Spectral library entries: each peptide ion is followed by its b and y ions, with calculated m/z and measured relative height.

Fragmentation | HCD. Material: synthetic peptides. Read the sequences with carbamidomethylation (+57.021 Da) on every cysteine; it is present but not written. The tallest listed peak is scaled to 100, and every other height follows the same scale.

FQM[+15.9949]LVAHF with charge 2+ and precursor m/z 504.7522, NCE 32
166.086 : 8.0 (y1)
276.134 : 75.0 (b2)
303.145 : 100.0 (y2)
374.182 : 67.0 (y3)
422.213 : 39.0 (b7^2)
423.170 : 24.0 (b3)
431.218 : 15.0 (y7^2)
473.251 : 48.0 (y4)
536.254 : 9.0 (b4)
586.335 : 51.0 (y5)
635.322 : 5.0 (b5)
733.370 : 86.0 (y6)
843.418 : 5.0 (b7)
861.429 : 6.0 (y7)

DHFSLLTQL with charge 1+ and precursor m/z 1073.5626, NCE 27
253.093 : 32.0 (b2)
361.208 : 10.0 (y3)
400.162 : 42.0 (b3)
487.194 : 39.0 (b4)
600.278 : 67.0 (b5)
713.362 : 100.0 (b6)
814.409 : 44.0 (b7)
942.468 : 36.0 (b8)
958.536 : 6.0 (y8)

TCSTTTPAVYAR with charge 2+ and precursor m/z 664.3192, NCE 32
175.119 : 7.0 (y1)
246.156 : 4.0 (y2)
262.086 : 50.0 (b2)
338.692 : 3.0 (y6^2)
349.118 : 10.0 (b3)
409.219 : 12.0 (y3)
450.165 : 2.0 (b4)
508.288 : 4.0 (y4)
579.325 : 4.0 (y5)
676.378 : 97.0 (y6)
777.425 : 36.0 (y7)
878.473 : 42.0 (y8)
979.521 : 33.0 (y9)
1066.553 : 100.0 (y10)
1226.583 : 1.0 (y11)

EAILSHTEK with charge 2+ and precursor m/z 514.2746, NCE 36
147.113 : 19.0 (y1)
201.087 : 55.0 (b2)
257.635 : 1.0 (y4^2)
276.155 : 6.0 (y2)
301.151 : 5.0 (y5^2)
314.171 : 11.0 (b3)
357.693 : 11.0 (y6^2)
377.203 : 36.0 (y3)
414.235 : 4.0 (y7^2)
514.262 : 36.0 (y4)
601.294 : 100.0 (y5)
714.378 : 89.0 (y6)
752.394 : 4.0 (b7)
827.462 : 27.0 (y7)
881.436 : 2.0 (b8)
898.499 : 6.0 (y8)

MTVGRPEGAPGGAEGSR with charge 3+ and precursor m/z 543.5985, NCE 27
233.095 : 14.0 (b2)
319.172 : 4.0 (y3)
365.678 : 78.0 (y8^2)
401.196 : 1.0 (y9^2)
448.215 : 3.0 (y4)
450.224 : 6.0 (b9^2)
519.252 : 2.0 (y5)
542.755 : 2.0 (y12^2)
545.286 : 2.0 (b5)
576.274 : 7.0 (y6)
633.295 : 16.0 (y7)
649.316 : 35.0 (y14^2)
698.850 : 100.0 (y15^2)
730.348 : 20.0 (y8)
749.374 : 71.0 (y16^2)
771.382 : 1.0 (b7)
828.403 : 2.0 (b8)
858.406 : 1.0 (y10)
899.440 : 37.0 (b9)
1084.502 : 1.0 (y12)

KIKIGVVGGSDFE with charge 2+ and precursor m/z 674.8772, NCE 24
148.060 : 70.3 (y1)
242.186 : 19.8 (b2)
295.129 : 64.8 (y2)
370.281 : 19.8 (b3)
398.276 : 5.5 (b8^2)
410.156 : 7.7 (y3)
483.365 : 17.6 (b4)
527.816 : 100.0 (b11^2)
601.351 : 74.7 (b12^2)
611.231 : 27.5 (y6)
639.455 : 25.3 (b6)
710.299 : 33.0 (y7)
738.524 : 50.5 (b7)
795.545 : 11.0 (b8)
866.389 : 7.7 (y9)
939.599 : 8.8 (b10)
979.473 : 14.3 (y10)
1054.625 : 50.5 (b11)
1107.568 : 26.4 (y11)
1220.652 : 22.0 (y12)

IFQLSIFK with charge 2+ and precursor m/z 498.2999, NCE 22
147.113 : 4.0 (y1)
261.160 : 46.0 (b2)
294.181 : 10.0 (y2)
368.224 : 8.0 (y6^2)
389.218 : 18.0 (b3)
407.265 : 4.0 (y3)
494.297 : 15.0 (y4)
502.302 : 4.0 (b4)
589.334 : 3.0 (b5)
607.381 : 33.0 (y5)
735.440 : 100.0 (y6)
849.487 : 1.0 (b7)
882.508 : 40.0 (y7)

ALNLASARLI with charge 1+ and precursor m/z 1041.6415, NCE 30
299.171 : 70.4 (b3)
412.255 : 48.1 (b4)
472.324 : 13.0 (y4)
483.293 : 29.6 (b5)
570.325 : 13.0 (b6)
641.362 : 14.8 (b7)
743.477 : 14.8 (y7)
797.463 : 100.0 (b8)
910.547 : 44.4 (b9)

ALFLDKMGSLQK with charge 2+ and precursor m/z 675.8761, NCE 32
147.113 : 41.0 (y1)
185.128 : 72.0 (b2)
275.171 : 18.0 (y2)
332.197 : 69.0 (b3)
388.255 : 10.0 (y3)
396.226 : 6.0 (y7^2)
445.281 : 5.0 (b4)
453.739 : 10.0 (y8^2)
475.287 : 12.0 (y4)
510.281 : 21.0 (y9^2)
532.309 : 40.0 (y5)
560.308 : 8.0 (b5)
583.816 : 74.0 (y10^2)
640.358 : 14.0 (y11^2)
663.349 : 56.0 (y6)
688.403 : 4.0 (b6)
791.444 : 49.0 (y7)
819.443 : 8.0 (b7)
906.471 : 100.0 (y8)
963.497 : 9.0 (b9)
1019.555 : 67.0 (y9)
1076.581 : 5.0 (b10)
1166.624 : 49.0 (y10)
1204.639 : 4.0 (b11)

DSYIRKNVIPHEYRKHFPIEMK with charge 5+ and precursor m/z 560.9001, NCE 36
147.113 : 85.0 (y1)
203.066 : 42.0 (b2)
278.153 : 100.0 (y2)
309.170 : 43.0 (y5^2)
366.130 : 5.0 (b3)
382.704 : 7.0 (y6^2)
407.196 : 24.0 (y3)
439.230 : 10.0 (b7^2)
441.910 : 2.0 (b11^3)
450.245 : 7.0 (y10^3)
451.234 : 3.0 (y7^2)
488.764 : 11.0 (b8^2)
515.281 : 2.0 (y8^2)
520.280 : 16.0 (y4)
538.945 : 24.0 (y12^3)
539.279 : 27.0 (b13^3)
545.306 : 9.0 (b9^2)
571.296 : 76.0 (y13^3)
591.313 : 7.0 (b14^3)
593.833 : 3.0 (b10^2)
608.991 : 3.0 (y14^3)
617.333 : 77.0 (y5)
662.362 : 10.0 (b11^2)
674.863 : 18.0 (y10^2)
680.028 : 4.0 (y16^3)
722.726 : 5.0 (y17^3)
728.720 : 5.0 (b17^3)
739.385 : 26.0 (y11^2)
763.410 : 8.0 (b6)
764.401 : 15.0 (y6)
774.760 : 13.0 (y18^3)
807.914 : 25.0 (y12^2)
808.415 : 24.0 (b13^2)
856.440 : 94.0 (y13^2)
901.460 : 4.0 (y7)
912.983 : 4.0 (y14^2)

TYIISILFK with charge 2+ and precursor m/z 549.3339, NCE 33
147.113 : 7.0 (y1)
265.118 : 92.0 (b2)
294.181 : 25.0 (y2)
378.202 : 13.0 (b3)
407.265 : 21.0 (y3)
520.349 : 8.0 (y4)
607.381 : 42.0 (y5)
720.465 : 72.0 (y6)
833.549 : 100.0 (y7)
996.613 : 5.0 (y8)

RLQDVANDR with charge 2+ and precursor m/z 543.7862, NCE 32
175.119 : 90.0 (y1)
270.192 : 3.0 (b2)
290.146 : 3.0 (y2)
306.677 : 1.0 (b5^2)
342.195 : 2.0 (b6^2)
398.251 : 7.0 (b3)
475.226 : 5.0 (y4)
513.278 : 92.0 (b4)
574.294 : 100.0 (y5)
612.346 : 23.0 (b5)
683.383 : 18.0 (b6)
689.321 : 9.0 (y6)
797.426 : 17.0 (b7)
817.380 : 11.0 (y7)
912.453 : 90.0 (b8)
930.464 : 33.0 (y8)

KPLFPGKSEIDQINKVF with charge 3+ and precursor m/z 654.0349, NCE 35
166.086 : 64.8 (y1)
197.128 : 10.8 (y3^2)
226.155 : 40.5 (b2)
265.155 : 29.7 (y2)
339.239 : 29.7 (b3)
393.250 : 18.9 (y3)
428.258 : 2.7 (b8^2)
486.307 : 100.0 (b4)
492.779 : 10.8 (b9^2)
507.293 : 10.8 (y4)
549.321 : 10.8 (b10^2)
583.360 : 10.8 (b5)
596.814 : 5.4 (y10^2)
606.835 : 29.7 (b11^2)
620.377 : 2.7 (y5)
640.382 : 16.2 (b6)
670.864 : 24.3 (b12^2)
737.899 : 10.8 (y13^2)
748.435 : 2.7 (y6)
768.477 : 10.8 (b7)
784.428 : 10.8 (b14^2)
848.475 : 2.7 (b15^2)
863.462 : 8.1 (y7)
984.551 : 8.1 (b9)
1097.635 : 5.4 (b10)
1192.621 : 2.7 (y10)
1212.662 : 10.8 (b11)

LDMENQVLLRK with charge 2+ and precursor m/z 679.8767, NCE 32
147.113 : 13.0 (y1)
229.118 : 66.0 (b2)
303.214 : 45.0 (y2)
360.159 : 18.0 (b3)
378.758 : 1.0 (y6^2)
416.298 : 42.0 (y3)
435.780 : 15.0 (y7^2)
489.201 : 14.0 (b4)
500.301 : 18.0 (y8^2)
529.382 : 79.0 (y4)
565.821 : 96.0 (y9^2)
603.244 : 11.0 (b5)
606.824 : 4.0 (b10^2)
623.335 : 49.0 (y10^2)
628.450 : 65.0 (y5)
731.303 : 12.0 (b6)
756.509 : 43.0 (y6)
830.371 : 8.0 (b7)
870.552 : 100.0 (y7)
943.455 : 3.0 (b8)
999.595 : 57.0 (y8)
1130.635 : 35.0 (y9)
1212.641 : 6.0 (b10)
1245.662 : 25.0 (y10)